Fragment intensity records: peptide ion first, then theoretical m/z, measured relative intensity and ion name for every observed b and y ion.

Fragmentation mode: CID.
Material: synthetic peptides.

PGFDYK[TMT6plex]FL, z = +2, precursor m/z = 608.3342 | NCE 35
<279.170, 4> <y2>,<302.150, 9> <b3>,<400.249, 2> <y4++>,
<417.177, 49> <b4>,<457.763, 2> <y5++>,<469.253, 40> <b6++>,
<531.297, 6> <y6++>,<542.787, 100> <b7++>,<559.808, 3> <y7++>,
<580.240, 40> <b5>,<636.428, 40> <y3>,<799.492, 49> <y4>,
<914.518, 21> <y5>,<937.498, 4> <b6>,<1061.587, 12> <y6>,
<1118.608, 8> <y7>

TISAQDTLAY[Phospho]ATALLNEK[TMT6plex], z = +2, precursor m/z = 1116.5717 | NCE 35
<373.208, 1> <b4>,<376.276, 22> <y1>,<501.267, 3> <b5>,
<505.318, 7> <y2>,<616.294, 5> <b6>,<619.361, 23> <y3>,
<666.344, 4> <y9++>,<717.341, 6> <b7>,<732.445, 29> <y4>,
<758.405, 9> <y11++>,<808.929, 5> <y12++>,<830.425, 18> <b8>,
<845.529, 36> <y5>,<866.442, 23> <y13++>,<901.463, 14> <b9>,
<916.567, 31> <y6>,<930.471, 65> <y14++>,<965.990, 12> <y15++>,
<1009.506, 35> <y16++>,<1017.614, 20> <y7>,<1066.048, 29> <y17++>,
<1088.651, 100> <y8>,<1144.492, 7> <b10>,<1215.529, 9> <b11>,
<1316.577, 21> <b12>,<1331.681, 8> <y9>,<1387.614, 11> <b13>,
<1402.718, 16> <y10>,<1500.698, 9> <b14>,<1515.802, 8> <y11>,
<1613.782, 7> <b15>,<1616.850, 5> <y12>,<1727.825, 2> <b16>,
<1731.877, 2> <y13>,<1856.868, 12> <b17>,<1859.935, 1> <y14>,
<1930.972, 1> <y15>

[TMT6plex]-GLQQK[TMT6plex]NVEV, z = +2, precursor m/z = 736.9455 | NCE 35
<287.192, 6> <b1>,<400.276, 9> <b2>,<507.329, 23> <b5++>,
<528.334, 12> <b3>,<564.351, 49> <b6++>,<613.885, 47> <b7++>,
<656.393, 15> <b4>,<678.406, 100> <b8++>,<817.498, 11> <y5>,
<945.557, 9> <y6>,<1013.651, 3> <b5>,<1073.615, 9> <y7>,
<1127.694, 2> <b6>,<1186.699, 3> <y8>,<1226.762, 2> <b7>

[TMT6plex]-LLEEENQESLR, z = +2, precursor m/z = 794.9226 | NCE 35
<288.203, 3> <y2>,<316.672, 2> <y5++>,<343.254, 63> <b1>,
<375.235, 39> <y3>,<456.338, 49> <b2>,<502.736, 1> <y8++>,
<504.278, 9> <y4>,<585.381, 81> <b3>,<632.336, 12> <y5>,
<714.424, 63> <b4>,<746.379, 64> <y6>,<843.466, 72> <b5>,
<875.422, 48> <y7>,<957.509, 27> <b6>,<1004.464, 76> <y8>,
<1085.568, 27> <b7>,<1133.507, 65> <y9>,<1214.610, 65> <b8>,
<1246.591, 100> <y10>,<1301.642, 22> <b9>,<1414.726, 26> <b10>

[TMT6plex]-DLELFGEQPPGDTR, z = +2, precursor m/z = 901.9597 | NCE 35
<276.167, 62> <y2>,<345.197, 32> <b1>,<448.215, 1> <y4>,
<450.215, 1> <y8++>,<458.281, 15> <b2>,<545.268, 5> <y5>,
<587.324, 58> <b3>,<608.801, 2> <y11++>,<642.321, 67> <y6>,
<673.323, 5> <y12++>,<700.408, 47> <b4>,<729.865, 3> <y13++>,
<770.379, 26> <y7>,<847.476, 44> <b5>,<904.498, 5> <b6>,
<956.443, 32> <y9>,<1033.540, 63> <b7>,<1103.512, 24> <y10>,
<1161.599, 100> <b8>,<1216.596, 21> <y11>,<1258.652, 5> <b9>,
<1345.638, 7> <y12>,<1458.722, 14> <y13>,<1527.753, 72> <b12>,
<1628.801, 2> <b13>

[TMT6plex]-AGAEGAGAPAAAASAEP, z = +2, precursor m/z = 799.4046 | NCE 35
<403.182, 3> <y4>,<474.219, 3> <y5>,<558.308, 8> <b4>,
<615.330, 3> <b5>,<616.294, 3> <y7>,<686.367, 19> <b6>,
<687.331, 6> <y8>,<743.389, 11> <b7>,<784.384, 17> <y9>,
<814.426, 100> <b8>,<982.516, 14> <b10>,<983.479, 6> <y12>,
<1053.553, 22> <b11>,<1124.590, 33> <b12>,<1195.627, 33> <b13>,
<1282.659, 6> <b14>,<1353.696, 19> <b15>,<1482.739, 3> <b16>

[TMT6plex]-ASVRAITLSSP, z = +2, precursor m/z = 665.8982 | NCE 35
<203.103, 3> <y2>,<301.207, 3> <b1>,<357.727, 2> <b5++>,
<388.239, 2> <b2>,<414.269, 3> <b6++>,<464.793, 8> <b7++>,
<487.308, 3> <b3>,<504.266, 3> <y5>,<521.335, 18> <b8++>,
<564.851, 42> <b9++>,<608.367, 100> <b10++>,<617.350, 86> <y6>,
<643.409, 12> <b4>,<714.446, 2> <b5>,<827.530, 5> <b6>,
<844.489, 2> <y8>,<928.578, 4> <b7>,<943.557, 2> <y9>,
<1030.589, 7> <y10>,<1041.662, 7> <b8>,<1128.694, 9> <b9>,
<1215.726, 9> <b10>

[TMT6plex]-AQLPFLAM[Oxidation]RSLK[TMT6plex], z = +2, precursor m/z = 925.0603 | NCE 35
<301.207, 12> <b1>,<376.276, 21> <y1>,<429.266, 70> <b2>,
<489.360, 5> <y2>,<542.350, 95> <b3>,<576.392, 12> <y3>,
<605.863, 5> <y8++>,<637.368, 7> <b9++>,<639.403, 4> <b4>,
<654.389, 9> <y9++>,<680.884, 7> <b10++>,<710.931, 7> <y10++>,
<732.493, 12> <y4>,<737.426, 12> <b11++>,<774.960, 9> <y11++>,
<786.471, 14> <b5>,<879.528, 14> <y5>,<899.555, 18> <b6>,
<950.565, 14> <y6>,<970.592, 16> <b7>,<1063.650, 11> <y7>,
<1117.628, 5> <b8>,<1210.718, 7> <y8>,<1273.729, 5> <b9>,
<1307.771, 100> <y9>,<1360.761, 4> <b10>,<1420.855, 12> <y10>,
<1473.845, 16> <b11>,<1548.913, 7> <y11>

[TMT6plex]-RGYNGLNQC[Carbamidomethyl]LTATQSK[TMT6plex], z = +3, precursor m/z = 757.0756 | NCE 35
<360.703, 3> <b4++>,<376.276, 20> <y1>,<386.271, 4> <b1>,
<432.753, 1> <y6++>,<443.293, 3> <b2>,<463.308, 28> <y2>,
<489.295, 3> <y7++>,<502.777, 1> <b7++>,<566.807, 9> <b8++>,
<569.310, 3> <y8++>,<591.366, 28> <y3>,<606.356, 5> <b3>,
<633.340, 18> <y9++>,<646.822, 43> <b9++>,<690.361, 14> <y10++>,
<692.414, 39> <y4>,<703.364, 100> <b10++>,<720.399, 14> <b4>,
<746.903, 12> <y11++>,<763.451, 12> <y5>,<775.414, 11> <y12++>,
<777.421, 4> <b5>,<789.406, 22> <b12++>,<832.435, 3> <y13++>,
<839.930, 22> <b13++>,<864.499, 28> <y6>,<890.505, 11> <b6>,
<903.960, 12> <b14++>,<913.967, 1> <y14++>,<947.476, 15> <b15++>,
<977.583, 11> <y7>,<1004.547, 5> <b7>,<1132.606, 3> <b8>,
<1137.614, 5> <y8>,<1265.672, 3> <y9>,<1379.715, 1> <y10>,
<1405.721, 4> <b10>

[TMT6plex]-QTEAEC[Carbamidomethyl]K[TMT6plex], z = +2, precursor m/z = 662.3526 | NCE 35
<358.229, 50> <b1>,<376.276, 30> <y1>,<433.218, 2> <y5++>,
<459.276, 16> <b2>,<483.742, 1> <y6++>,<536.306, 60> <y2>,
<588.319, 79> <b3>,<665.349, 1> <y3>,<736.386, 63> <y4>,
<788.399, 57> <b5>,<865.429, 29> <y5>,<948.429, 13> <b6>,
<966.476, 100> <y6>

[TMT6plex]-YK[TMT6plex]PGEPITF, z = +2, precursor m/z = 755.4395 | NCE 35
<267.134, 5> <y2>,<393.234, 7> <b1>,<452.786, 6> <b4++>,
<477.271, 12> <y4>,<517.308, 76> <b5++>,<559.326, 2> <y8++>,
<565.834, 51> <b6++>,<622.376, 83> <b7++>,<663.335, 29> <y6>,
<672.900, 100> <b8++>,<750.491, 2> <b2>,<760.388, 3> <y7>,
<847.544, 1> <b3>,<904.566, 4> <b4>,<1033.608, 43> <b5>,
<1117.646, 7> <y8>,<1243.745, 5> <b7>

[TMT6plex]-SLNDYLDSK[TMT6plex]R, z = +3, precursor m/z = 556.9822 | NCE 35
<175.119, 2> <y1>,<310.208, 37> <y3++>,<317.202, 1> <b1>,
<367.722, 2> <y4++>,<430.286, 1> <b2>,<505.795, 100> <y6++>,
<544.329, 2> <b3>,<619.409, 1> <y3>,<620.330, 1> <y8++>,
<659.356, 44> <b4>,<676.872, 3> <y9++>,<734.436, 2> <y4>,
<747.914, 9> <b9++>,<822.419, 4> <b5>,<935.504, 1> <b6>,
<1050.531, 10> <b7>

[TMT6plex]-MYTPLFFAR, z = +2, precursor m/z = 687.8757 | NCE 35
<246.156, 5> <y2>,<361.211, 90> <b1>,<375.719, 1> <y6++>,
<393.224, 11> <y3>,<507.774, 2> <y8++>,<524.274, 85> <b2>,
<540.293, 11> <y4>,<625.322, 100> <b3>,<653.377, 3> <y5>,
<722.374, 2> <b4>,<750.430, 71> <y6>,<835.459, 76> <b5>,
<851.477, 40> <y7>,<982.527, 47> <b6>,<1014.541, 59> <y8>,
<1129.595, 13> <b7>,<1200.632, 15> <b8>

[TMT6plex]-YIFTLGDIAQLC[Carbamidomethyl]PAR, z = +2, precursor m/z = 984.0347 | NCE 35
<343.209, 5> <y3>,<393.234, 42> <b1>,<503.239, 10> <y4>,
<506.318, 40> <b2>,<607.322, 5> <y11++>,<616.324, 7> <y5>,
<653.386, 30> <b3>,<731.380, 1> <y13++>,<744.382, 10> <y6>,
<754.434, 36> <b4>,<815.419, 23> <y7>,<867.518, 31> <b5>,
<924.539, 14> <b6>,<928.503, 100> <y8>,<1039.566, 87> <b7>,
<1043.530, 11> <y9>,<1100.552, 65> <y10>,<1152.650, 15> <b8>,
<1213.636, 28> <y11>,<1223.687, 13> <b9>,<1314.683, 41> <y12>,
<1351.746, 12> <b10>,<1461.752, 57> <y13>,<1464.830, 13> <b11>,
<1574.836, 28> <y14>,<1624.861, 10> <b12>,<1792.951, 4> <b14>